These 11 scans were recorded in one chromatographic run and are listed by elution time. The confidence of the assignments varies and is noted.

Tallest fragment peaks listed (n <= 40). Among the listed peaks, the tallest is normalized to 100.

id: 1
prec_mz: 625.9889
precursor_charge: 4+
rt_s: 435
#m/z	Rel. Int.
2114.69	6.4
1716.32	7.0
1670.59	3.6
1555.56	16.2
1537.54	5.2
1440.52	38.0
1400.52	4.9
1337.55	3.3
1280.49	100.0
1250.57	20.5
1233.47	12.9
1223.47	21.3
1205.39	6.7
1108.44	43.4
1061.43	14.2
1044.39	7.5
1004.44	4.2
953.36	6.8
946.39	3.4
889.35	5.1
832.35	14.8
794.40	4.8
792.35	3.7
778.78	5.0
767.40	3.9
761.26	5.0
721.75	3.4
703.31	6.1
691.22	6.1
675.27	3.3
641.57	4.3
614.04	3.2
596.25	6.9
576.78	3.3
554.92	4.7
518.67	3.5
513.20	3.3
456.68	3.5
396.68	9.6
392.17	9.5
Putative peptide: KLEC(cam)N(deam)GENDC(cam)GDNSDERDC(cam)GR (prob. 0.90)
Calculated monoisotopic mass: 2499.9285 Da; Matched intensity: 68%; Stretches of unproven order: K1-G6, N13-D15, E16-D18, C19-R21
Ion assignments: 392.17 = y3 | 396.68 = y6 2+ | 703.31 = b6 | 792.35 = y6 | 832.35 = b7 | 889.35 = y7-H2O | 946.39 = b8 | 1044.39 = b9-NH3 | 1061.43 = b9 | 1108.44 = y9 | 1223.47 = y10 | 1280.49 = y11 | 1440.52 = y12 | 1537.54 = y13-H2O | 1555.56 = y13

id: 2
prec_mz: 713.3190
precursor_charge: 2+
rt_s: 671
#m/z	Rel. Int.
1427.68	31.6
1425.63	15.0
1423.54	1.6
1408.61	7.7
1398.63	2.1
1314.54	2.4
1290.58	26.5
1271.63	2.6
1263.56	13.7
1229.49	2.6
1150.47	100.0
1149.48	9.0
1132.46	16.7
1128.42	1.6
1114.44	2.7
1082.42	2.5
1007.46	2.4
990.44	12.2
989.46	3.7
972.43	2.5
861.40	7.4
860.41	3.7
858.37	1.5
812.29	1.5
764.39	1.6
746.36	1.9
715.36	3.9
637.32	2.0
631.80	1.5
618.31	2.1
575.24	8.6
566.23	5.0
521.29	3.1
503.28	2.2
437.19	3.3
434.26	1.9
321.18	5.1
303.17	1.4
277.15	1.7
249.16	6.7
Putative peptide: unidentified

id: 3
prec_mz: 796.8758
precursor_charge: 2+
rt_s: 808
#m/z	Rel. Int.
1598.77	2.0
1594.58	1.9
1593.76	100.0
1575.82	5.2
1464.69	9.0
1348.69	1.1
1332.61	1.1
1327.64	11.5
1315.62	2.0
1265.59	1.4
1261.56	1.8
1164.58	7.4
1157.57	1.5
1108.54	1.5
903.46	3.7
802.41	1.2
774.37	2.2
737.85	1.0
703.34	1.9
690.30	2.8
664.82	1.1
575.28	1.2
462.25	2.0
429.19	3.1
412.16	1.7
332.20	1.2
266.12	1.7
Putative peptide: (cam)-AHYGGFTVQNEANK (prob. 0.80); AH(cam)YGGFTVQNEANK (prob. 0.10)
The fragments leave the site open.
Ion assignments, taking the likeliest candidate: 266.12 = b2 | 332.20 = y3 | 429.19 = b3 | 575.28 = y5 | 690.30 = b6 | 703.34 = y6 | 802.41 = y7 | 903.46 = y8 | 1164.58 = y11 | 1261.56 = b11 | 1327.64 = y12 | 1332.61 = b12 | 1464.69 = y13

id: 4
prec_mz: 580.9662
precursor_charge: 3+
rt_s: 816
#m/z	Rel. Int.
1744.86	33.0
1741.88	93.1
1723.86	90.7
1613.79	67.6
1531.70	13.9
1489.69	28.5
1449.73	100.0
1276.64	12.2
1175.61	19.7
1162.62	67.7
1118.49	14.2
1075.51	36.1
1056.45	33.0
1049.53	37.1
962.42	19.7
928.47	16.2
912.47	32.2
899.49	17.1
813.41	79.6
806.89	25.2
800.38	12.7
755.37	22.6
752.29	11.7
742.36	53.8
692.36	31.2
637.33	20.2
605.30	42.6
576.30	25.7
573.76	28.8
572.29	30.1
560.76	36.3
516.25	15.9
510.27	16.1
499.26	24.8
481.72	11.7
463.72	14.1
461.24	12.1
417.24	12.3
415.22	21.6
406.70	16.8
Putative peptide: KYSAELHVAHWNSAK (prob. 0.99)
Calculated monoisotopic mass: 1739.8744 Da; Matched intensity: 43%; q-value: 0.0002; Stretches of unproven order: S3-E5, W11-K15
Ion assignments: 406.70 = b7-NH3 2+ | 415.22 = b7 2+ | 516.25 = y9-H2O 2+ | 605.30 = y5 | 637.33 = y11-H2O 2+ | 692.36 = b6 | 742.36 = y6 | 806.89 = y14 2+ | 813.41 = y7 | 912.47 = y8 | 928.47 = b8 | 1049.53 = y9 | 1162.62 = y10 | 1449.73 = y13

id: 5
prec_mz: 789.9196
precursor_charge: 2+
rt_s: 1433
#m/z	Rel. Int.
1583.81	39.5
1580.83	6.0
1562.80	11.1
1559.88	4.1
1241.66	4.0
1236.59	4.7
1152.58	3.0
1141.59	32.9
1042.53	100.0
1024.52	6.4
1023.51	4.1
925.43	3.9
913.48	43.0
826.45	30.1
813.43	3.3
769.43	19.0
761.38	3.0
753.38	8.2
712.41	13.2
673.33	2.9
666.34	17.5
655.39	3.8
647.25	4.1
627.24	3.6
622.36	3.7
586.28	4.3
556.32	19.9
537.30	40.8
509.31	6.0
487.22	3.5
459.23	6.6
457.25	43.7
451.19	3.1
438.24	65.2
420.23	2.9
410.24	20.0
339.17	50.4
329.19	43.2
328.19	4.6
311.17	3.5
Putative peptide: not identified

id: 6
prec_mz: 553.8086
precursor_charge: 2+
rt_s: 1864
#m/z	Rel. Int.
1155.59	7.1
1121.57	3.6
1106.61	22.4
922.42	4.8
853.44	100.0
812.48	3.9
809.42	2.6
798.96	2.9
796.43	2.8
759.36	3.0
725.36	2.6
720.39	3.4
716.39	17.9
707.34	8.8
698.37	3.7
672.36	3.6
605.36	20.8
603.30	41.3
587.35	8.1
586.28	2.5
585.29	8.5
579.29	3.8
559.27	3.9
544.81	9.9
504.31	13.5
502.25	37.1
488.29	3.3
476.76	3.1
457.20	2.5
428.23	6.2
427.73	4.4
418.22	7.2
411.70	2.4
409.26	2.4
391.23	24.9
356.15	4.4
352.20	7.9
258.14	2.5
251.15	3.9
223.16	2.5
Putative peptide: no reliable match

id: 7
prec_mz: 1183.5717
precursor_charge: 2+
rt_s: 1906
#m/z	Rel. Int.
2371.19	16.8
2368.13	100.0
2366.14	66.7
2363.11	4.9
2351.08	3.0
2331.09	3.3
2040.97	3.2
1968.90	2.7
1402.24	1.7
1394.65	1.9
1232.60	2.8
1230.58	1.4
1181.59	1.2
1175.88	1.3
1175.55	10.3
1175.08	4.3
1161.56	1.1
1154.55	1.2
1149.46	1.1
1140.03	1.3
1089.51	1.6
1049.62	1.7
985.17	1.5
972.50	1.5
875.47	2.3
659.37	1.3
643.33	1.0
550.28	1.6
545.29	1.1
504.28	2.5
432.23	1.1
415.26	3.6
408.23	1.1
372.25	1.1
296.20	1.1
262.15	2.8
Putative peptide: AALAAFNAQNN(deam)GSNFQLEEISR (prob. 0.30); AALAAFNAQNNGSN(deam)FQLEEISR (prob. 0.20); AALAAFNAQNNGSNFQ(deam)LEEISR (prob. 0.10)
The fragments leave the site open.
Ion assignments, taking the likeliest candidate: 262.15 = y2 | 504.28 = y4 | 972.50 = b10 | 1175.08 = parent-NH3 2+ | 1394.65 = y12

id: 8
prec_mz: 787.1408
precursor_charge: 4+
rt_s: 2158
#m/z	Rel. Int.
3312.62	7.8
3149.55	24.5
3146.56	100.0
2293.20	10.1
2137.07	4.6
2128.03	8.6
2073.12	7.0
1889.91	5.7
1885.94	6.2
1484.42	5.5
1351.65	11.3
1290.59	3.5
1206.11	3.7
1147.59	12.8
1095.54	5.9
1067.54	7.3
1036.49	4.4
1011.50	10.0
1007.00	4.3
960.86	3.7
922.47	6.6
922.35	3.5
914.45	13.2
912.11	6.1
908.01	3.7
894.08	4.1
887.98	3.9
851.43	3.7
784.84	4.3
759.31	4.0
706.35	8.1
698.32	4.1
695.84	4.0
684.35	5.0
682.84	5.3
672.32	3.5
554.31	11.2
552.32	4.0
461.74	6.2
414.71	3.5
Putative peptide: LTLSHPSDAPQIQ(-nh3)EM(ox)KEDLVSSWEHIR (prob. 0.30)
Ion assignments: 461.74 = b9 2+ | 552.32 = b5 | 554.31 = y4 | 851.43 = b8 | 914.45 = y7 | 922.47 = b9 | 1011.50 = y26 3+ | 1147.59 = b11

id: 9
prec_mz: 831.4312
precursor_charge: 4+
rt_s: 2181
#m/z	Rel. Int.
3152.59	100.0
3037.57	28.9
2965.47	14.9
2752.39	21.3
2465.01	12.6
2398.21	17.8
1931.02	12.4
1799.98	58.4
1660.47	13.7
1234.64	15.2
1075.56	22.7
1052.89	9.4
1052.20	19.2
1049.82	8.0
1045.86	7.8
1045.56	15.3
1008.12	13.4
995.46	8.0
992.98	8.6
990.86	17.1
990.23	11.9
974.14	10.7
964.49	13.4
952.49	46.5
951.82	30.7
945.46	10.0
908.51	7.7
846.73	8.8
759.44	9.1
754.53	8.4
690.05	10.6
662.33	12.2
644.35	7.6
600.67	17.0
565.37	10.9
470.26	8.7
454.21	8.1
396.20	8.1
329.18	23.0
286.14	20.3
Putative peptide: VADALTNAVAHVDDMPNALSALSDLH(cam)AHKLR (prob. 0.10); VADALTNAVAHVDDMPNALSALSDLHAH(cam)KLR (prob. 0.10); VADALTNAVAHVDDMPNALSALSDLHAHK(cam)LR (prob. 0.05)
The fragments leave the site open.
Ion assignments, taking the likeliest candidate: 286.14 = b3 | 329.18 = internal-LTN | 470.26 = b5 | 600.67 = y16 3+ | 644.35 = y17 3+ | 759.44 = y13 2+ | 951.82 = y26 3+ | 1045.56 = b11-H2O | 1234.64 = y22 2+ | 1799.98 = y16 | 1931.02 = y17 | 2752.39 = y25 | 3037.57 = y28 | 3152.59 = y29

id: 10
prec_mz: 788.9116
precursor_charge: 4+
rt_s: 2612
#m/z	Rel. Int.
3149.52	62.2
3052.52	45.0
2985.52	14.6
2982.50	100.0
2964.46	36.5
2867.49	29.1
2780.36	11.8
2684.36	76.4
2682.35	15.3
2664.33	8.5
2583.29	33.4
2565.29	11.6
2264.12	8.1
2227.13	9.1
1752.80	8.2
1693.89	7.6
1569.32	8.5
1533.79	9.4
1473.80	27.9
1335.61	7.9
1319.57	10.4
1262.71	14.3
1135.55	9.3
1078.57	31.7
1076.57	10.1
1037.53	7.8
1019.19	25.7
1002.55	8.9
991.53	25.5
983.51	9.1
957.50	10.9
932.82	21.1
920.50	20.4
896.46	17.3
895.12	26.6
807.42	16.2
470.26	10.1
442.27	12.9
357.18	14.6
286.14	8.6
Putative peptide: unknown

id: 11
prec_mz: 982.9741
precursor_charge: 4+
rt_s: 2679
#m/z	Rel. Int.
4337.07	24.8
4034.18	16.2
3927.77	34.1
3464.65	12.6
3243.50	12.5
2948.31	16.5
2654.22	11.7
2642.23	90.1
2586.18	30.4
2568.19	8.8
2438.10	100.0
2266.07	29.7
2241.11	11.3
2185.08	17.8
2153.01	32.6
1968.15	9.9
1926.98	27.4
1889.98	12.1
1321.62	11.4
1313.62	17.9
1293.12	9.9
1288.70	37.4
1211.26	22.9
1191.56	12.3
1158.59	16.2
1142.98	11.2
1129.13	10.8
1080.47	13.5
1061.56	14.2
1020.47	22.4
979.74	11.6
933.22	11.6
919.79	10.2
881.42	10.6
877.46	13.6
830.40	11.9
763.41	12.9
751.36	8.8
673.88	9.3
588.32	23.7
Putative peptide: NAIGGKFPLYNLGFGNNLNYNFLEN(-nh3)M(ox)ALENHGFAR (prob. 0.15); NAIGGKFPLYNLGFGNNLNYN(-nh3)FLENM(ox)ALENHGFAR (prob. 0.15)
The fragments leave the site open.
Ion assignments, taking the likeliest candidate: 588.32 = b11 2+ | 830.40 = y7 | 881.42 = y15 2+ | 1061.56 = b10 | 1158.59 = b11-NH3 | 1288.70 = b12 | 2266.07 = y19

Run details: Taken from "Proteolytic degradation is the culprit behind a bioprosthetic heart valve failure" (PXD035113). Sample source (organism): Homo sapiens. Digestion enzyme: trypsin. Run on maXis.